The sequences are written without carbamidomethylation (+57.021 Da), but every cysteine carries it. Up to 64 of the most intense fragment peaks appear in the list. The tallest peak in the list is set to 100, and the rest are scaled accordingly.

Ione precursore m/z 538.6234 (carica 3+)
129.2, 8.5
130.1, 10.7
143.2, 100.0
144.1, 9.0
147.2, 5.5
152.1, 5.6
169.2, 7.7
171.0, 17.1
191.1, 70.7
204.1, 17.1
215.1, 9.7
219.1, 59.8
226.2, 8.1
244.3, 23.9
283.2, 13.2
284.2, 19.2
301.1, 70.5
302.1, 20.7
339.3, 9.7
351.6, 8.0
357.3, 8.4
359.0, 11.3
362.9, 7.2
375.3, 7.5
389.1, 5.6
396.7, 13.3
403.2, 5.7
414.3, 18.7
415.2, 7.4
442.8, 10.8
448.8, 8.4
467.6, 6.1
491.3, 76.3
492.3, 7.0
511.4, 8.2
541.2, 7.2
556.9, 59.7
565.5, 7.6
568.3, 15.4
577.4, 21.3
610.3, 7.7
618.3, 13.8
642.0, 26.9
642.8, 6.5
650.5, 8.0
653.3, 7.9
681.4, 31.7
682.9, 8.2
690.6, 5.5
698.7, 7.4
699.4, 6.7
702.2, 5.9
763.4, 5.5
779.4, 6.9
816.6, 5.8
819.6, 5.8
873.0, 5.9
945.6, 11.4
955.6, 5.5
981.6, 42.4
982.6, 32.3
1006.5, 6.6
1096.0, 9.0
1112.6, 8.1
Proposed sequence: SMLGIMPGHIYLPGK - 99%
PTMs: none
Precursor mass error: +0.9 ppm
Bonds covered: 11 of 14
Protein match: Succinate--CoA ligase [ADP-forming] subunit alpha (mtkB, A0A1S1P988)
Protein positions: 137-151
Measured neutral mass: 1612.848 Da
Peaks accounted for:
129.2, 8.5 [y1-H2O]
130.1, 10.7 [y1-NH3]
143.2, 100.0 [?]
144.1, 9.0 [?]
147.2, 5.5 [y1]
152.1, 5.6 [?]
169.2, 7.7 [?]
171.0, 17.1 [?]
191.1, 70.7 [a2]
204.1, 17.1 [y2]
215.1, 9.7 [?]
219.1, 59.8 [b2]
226.2, 8.1 [?]
244.3, 23.9 [?]
283.2, 13.2 [y3-H2O]
284.2, 19.2 [y3-NH3]
301.1, 70.5 [y3]
302.1, 20.7 [?]
339.3, 9.7 [?]
351.6, 8.0 [?]
357.3, 8.4 [?]
359.0, 11.3 [?]
362.9, 7.2 [?]
375.3, 7.5 [?]
389.1, 5.6 [b4]
396.7, 13.3 [?]
403.2, 5.7 [?]
414.3, 18.7 [y4]
415.2, 7.4 [y4 isotope]
442.8, 10.8 [y8^2]
448.8, 8.4 [?]
467.6, 6.1 [?]
491.3, 76.3 [y9^2]
492.3, 7.0 [?]
511.4, 8.2 [?]
541.2, 7.2 [?]
556.9, 59.7 [y10^2]
565.5, 7.6 [?]
568.3, 15.4 [?]
577.4, 21.3 [y5]
610.3, 7.7 [?]
618.3, 13.8 [?]
642.0, 26.9 [y12^2]
642.8, 6.5 [?]
650.5, 8.0 [?]
653.3, 7.9 [?]
681.4, 31.7 [?]
682.9, 8.2 [?]
690.6, 5.5 [?]
698.7, 7.4 [y13^2]
699.4, 6.7 [?]
702.2, 5.9 [?]
763.4, 5.5 [?]
779.4, 6.9 [?]
816.6, 5.8 [?]
819.6, 5.8 [?]
873.0, 5.9 [?]
945.6, 11.4 [?]
955.6, 5.5 [?]
981.6, 42.4 [y9]
982.6, 32.3 [y9 isotope]
1006.5, 6.6 [?]
1096.0, 9.0 [?]
1112.6, 8.1 [y10]

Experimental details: The material is from Methylorubrum extorquens PA1. Digestion enzyme: trypsin. Fragmentation by HCD; spectra measured on Orbitrap Fusion. Fragment masses are of low resolution, good to about 0.5 m/z.